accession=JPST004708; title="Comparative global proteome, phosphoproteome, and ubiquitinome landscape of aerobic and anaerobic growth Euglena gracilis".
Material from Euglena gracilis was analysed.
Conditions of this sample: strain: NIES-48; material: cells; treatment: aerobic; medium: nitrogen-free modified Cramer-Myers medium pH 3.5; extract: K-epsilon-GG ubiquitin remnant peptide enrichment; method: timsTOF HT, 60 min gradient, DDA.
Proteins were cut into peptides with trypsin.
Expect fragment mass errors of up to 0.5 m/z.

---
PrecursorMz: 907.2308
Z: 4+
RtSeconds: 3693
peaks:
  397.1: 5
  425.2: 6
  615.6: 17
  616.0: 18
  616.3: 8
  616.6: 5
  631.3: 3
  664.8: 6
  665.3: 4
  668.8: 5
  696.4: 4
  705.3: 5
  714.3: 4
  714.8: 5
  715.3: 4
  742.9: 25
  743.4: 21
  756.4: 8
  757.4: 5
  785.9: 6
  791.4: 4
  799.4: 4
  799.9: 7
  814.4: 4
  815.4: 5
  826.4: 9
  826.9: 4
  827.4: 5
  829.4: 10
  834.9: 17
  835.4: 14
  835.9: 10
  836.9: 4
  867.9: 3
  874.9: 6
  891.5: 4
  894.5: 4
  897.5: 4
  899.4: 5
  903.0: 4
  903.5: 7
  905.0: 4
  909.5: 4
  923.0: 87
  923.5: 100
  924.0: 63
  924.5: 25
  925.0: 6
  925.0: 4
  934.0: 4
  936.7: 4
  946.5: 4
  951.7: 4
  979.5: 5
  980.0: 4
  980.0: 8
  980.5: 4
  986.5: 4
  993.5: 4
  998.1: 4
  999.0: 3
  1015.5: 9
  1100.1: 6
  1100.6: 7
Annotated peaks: 425.2 is y(3); 615.6 is y(16)(3+) or y(10)(2+); 742.9 is b(14)(2+); 756.4 is y(6); 757.4 is y(6) isotope; 814.4 is b(7); 834.9 is b(16)(2+); 903.5 is y(7); 923.5 is y(16)(2+); 1015.5 is y(18)(2+); 1100.1 is y(20)(2+)
What it could be:
1) QGLDMLRPVGTC[+57.0215]VGIALPPGEFSVDLFSMILHR (prob. 90%)
Chemical formula: C162H261N43O45S3 | Monoisotopic mass: 3624.8619 Da | Precursor mass error: +8.9 ppm | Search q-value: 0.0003 | Protein: alcohol dehydrogenase (Adh, B8QU18) | Order not shown by the fragments: Q1-R7, P8-V13, P18-L26, S28-I30, L31-R33